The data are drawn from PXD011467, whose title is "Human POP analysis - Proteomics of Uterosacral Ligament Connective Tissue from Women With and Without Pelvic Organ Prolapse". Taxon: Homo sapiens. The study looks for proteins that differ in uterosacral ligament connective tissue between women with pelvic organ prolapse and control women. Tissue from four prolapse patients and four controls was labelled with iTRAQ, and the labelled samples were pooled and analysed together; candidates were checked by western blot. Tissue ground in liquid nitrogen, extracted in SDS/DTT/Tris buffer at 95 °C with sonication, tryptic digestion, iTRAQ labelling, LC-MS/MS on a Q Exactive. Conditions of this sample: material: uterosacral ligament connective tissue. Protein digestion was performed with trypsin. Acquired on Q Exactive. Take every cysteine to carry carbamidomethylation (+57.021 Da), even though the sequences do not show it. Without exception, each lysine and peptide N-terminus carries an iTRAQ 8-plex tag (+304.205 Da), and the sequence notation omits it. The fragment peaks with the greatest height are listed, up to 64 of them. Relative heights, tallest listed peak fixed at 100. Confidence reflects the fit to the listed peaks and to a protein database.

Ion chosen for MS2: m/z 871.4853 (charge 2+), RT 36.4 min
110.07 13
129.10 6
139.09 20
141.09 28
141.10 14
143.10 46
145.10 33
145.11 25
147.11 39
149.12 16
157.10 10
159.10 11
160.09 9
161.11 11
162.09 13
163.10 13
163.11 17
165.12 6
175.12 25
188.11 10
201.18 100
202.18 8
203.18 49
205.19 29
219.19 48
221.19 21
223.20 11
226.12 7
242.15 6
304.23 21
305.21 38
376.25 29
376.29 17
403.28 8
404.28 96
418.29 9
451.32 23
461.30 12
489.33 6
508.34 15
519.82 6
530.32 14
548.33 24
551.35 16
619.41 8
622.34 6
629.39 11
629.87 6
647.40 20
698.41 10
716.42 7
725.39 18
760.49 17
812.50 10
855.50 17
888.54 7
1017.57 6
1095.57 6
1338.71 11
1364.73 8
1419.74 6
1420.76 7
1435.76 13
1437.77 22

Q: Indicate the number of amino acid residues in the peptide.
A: The peptide has 11 residues.

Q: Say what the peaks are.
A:
ion	m/z
intact tag	305.21
a1	376.29
b1	404.28
y1	451.32
b2	461.30
y2	508.34
b3-H2O	530.32
b3	548.33
b4-H2O	629.39
b4	647.40
y4	725.39
b5	760.49
b6	888.54
y7	1095.57
y10	1338.71

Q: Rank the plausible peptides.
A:
1. VGSVLQEGCGK (very high, 99%)

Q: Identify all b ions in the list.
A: b1, b2, b3, b4, b5 and b6.

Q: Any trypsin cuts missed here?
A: Missed cleavages: none.

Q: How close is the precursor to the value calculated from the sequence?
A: We calculate m/z 871.4900, so the error is -5.4 ppm.